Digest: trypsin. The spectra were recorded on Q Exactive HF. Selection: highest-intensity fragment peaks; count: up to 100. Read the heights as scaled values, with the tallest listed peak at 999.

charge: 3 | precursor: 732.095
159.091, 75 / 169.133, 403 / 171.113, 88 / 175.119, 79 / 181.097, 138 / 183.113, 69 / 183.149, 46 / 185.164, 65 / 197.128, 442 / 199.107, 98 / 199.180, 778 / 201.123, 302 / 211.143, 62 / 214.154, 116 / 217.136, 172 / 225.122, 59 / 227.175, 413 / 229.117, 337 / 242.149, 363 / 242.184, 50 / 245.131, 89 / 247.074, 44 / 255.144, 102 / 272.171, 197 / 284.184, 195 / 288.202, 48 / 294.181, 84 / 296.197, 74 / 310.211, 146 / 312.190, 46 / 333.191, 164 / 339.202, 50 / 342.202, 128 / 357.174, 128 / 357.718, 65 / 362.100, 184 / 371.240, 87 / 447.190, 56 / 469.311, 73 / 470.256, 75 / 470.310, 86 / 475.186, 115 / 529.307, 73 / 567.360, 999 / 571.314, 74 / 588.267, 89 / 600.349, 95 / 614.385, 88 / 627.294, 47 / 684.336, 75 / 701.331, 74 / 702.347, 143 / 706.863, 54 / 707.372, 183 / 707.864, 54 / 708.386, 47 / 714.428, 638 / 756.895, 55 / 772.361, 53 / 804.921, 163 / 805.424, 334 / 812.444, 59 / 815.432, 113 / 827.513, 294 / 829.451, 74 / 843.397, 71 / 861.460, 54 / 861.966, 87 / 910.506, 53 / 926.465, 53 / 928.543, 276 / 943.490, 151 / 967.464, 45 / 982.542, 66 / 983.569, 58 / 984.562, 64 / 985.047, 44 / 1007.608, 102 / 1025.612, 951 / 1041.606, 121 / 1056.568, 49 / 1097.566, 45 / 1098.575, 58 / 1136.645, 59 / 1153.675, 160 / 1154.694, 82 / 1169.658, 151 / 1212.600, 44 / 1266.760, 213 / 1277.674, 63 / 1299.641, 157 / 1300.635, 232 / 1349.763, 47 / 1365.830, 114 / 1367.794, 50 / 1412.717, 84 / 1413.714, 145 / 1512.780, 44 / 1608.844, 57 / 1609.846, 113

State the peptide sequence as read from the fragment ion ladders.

The precursor's neutral mass is 2193.263 Da, given m/z 732.095 and charge 3+.

y series, read from the C-terminus, beginning at water plus a proton (19.018):
y1 175.119: +156.101 = R
y2 272.171: +97.052 = P
y3 371.240: +99.069 = V
y4 470.310: +99.070 = V
y5 567.360: +97.050 = P
y6 714.428: +147.068 = F
y7 827.513: +113.085 = L/I
y9 1025.612: +198.099 = a gap, perhaps P + T
y10 1153.675: +128.063 = Q
y11 1266.760: +113.085 = L/I
y12 1365.830: +99.070 = V
Between the last y ion and the whole peptide (MH+): 828.44 = an unread stretch

b ions, from the N-terminus, starting at a proton (1.007):
b2 227.175: +226.168 = a mass that would fit L/I + L/I
b? 588.267: +361.092 = an unread stretch
b? 829.451: +241.184 = a gap, perhaps K + L/I
b? 1041.606: +212.155 = a gap, perhaps L/I + V
b? 1169.658: +128.052 = Q

What the steps support is <gap 226.168><gap 361.092><gap 241.184>VLQ<gap 198.099>LFPVVPR; they leave the rest open. Any L could be I.

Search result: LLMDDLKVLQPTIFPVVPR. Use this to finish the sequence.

226.168: LL, 226.168 by calculation
361.092: MDD, 361.094 by calculation
241.184: LK, 241.179 by calculation
198.099: PT, 198.100 by calculation
Peptide mass: 2193.260 Da (calculated).

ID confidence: high, 99%
Matched peaks: 169.133 = int PV-CO, 171.113 = int PT-CO, 175.119 = y1, 181.097 = int PT-H2O, 197.128 = int PV, 199.107 = int PT, 199.180 = a2, 214.154 = int LQ-CO, 217.136 = int LM-CO, 227.175 = b2, 242.149 = int LQ, 242.184 = int LK, 245.131 = int LM, 247.074 = int MD, 255.144 = y2-NH3, 272.171 = y2, 284.184 = y5^2+, 294.181 = int PTI-H2O, 296.197 = int PVV, 312.190 = int PTI, 339.202 = int LQP, 357.718 = y6^2+, 362.100 = int MDD, 371.240 = y3, 469.311 = int KVLQ, 470.310 = y4, 475.186 = int LMDD, 567.360 = y5, 588.267 = b5, 714.428 = y6, 827.513 = y7, 829.451 = b7, 910.506 = b8-H2O, 984.562 = y17^2+, 1007.608 = y9-H2O, 1025.612 = y9, 1041.606 = b9, 1136.645 = y10-NH3, 1153.675 = y10, 1169.658 = b10, 1266.760 = y11, 1365.830 = y12
Probable co-eluting peptide: LDIQLPVISDDFKFQVWK [z=3] - 229.117 = b2, 333.191 = y2, 342.202 = b3, 1212.600 = y9, 1299.641 = y10, 1412.717 = y11, 1608.844 = y13